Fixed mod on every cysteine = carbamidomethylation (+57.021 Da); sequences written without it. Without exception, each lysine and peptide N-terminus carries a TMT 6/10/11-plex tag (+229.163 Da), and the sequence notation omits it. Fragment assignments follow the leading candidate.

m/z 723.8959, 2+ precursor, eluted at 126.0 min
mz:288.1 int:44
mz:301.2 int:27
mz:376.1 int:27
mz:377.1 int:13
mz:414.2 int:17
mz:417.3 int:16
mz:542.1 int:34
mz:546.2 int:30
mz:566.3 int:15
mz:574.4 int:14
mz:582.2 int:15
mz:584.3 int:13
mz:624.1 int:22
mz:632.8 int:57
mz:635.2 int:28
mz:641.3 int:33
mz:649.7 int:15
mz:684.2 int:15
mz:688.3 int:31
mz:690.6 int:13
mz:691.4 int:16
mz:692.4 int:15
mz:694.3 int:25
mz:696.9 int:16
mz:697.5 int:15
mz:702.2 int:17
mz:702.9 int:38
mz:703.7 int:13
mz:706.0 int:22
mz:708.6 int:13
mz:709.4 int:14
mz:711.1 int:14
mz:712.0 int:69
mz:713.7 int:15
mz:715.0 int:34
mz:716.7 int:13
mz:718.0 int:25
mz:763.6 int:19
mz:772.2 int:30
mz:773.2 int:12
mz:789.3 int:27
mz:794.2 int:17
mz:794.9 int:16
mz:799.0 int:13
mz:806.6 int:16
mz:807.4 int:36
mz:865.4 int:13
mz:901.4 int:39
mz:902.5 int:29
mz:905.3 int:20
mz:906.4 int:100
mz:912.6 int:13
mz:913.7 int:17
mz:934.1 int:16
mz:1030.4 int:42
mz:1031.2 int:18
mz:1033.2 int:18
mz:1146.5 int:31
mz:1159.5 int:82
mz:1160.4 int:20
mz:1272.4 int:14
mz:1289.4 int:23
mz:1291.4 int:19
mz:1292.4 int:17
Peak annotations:
y2+ +LR	288.1
y4+ +EE	546.2
y7+ +VME	905.3
y9+ +LQ	1146.5
b1+ +A	301.2
b2+ +L	414.2
b3+ +Q	542.1
b4+ +V	641.3
b6+ +ME	901.4
b7+ +E	1030.4
b8+ +E	1159.5
b9+ +L	1272.4
p-H2O++	715.0
b6+ iso1	902.5
b8+ iso1	1160.4
Peptide call: ALQVMEEELR
Chance of being right: 0.99
Modified residues: only the fixed ones
Matched intensity: 32%
Backbone bonds with an ion: 8 of 9
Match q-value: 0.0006
Organism: Mus musculus
Precursor neutral mass: 1445.777 Da
Order taken from the database: M5-E6

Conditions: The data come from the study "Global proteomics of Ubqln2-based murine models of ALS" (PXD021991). Organisms in this study: Homo sapiens and Mus musculus. Sample details: material: hippocampus; tmt channels: Ubqln2 knockout and wild type littermates mixed; method: TMT10-plex SPS-MS3, Orbitrap Fusion; fraction: 11. Digest: trypsin. MS2 fragmentation method: CID. The fragment scans are low resolution (about ±0.5 m/z).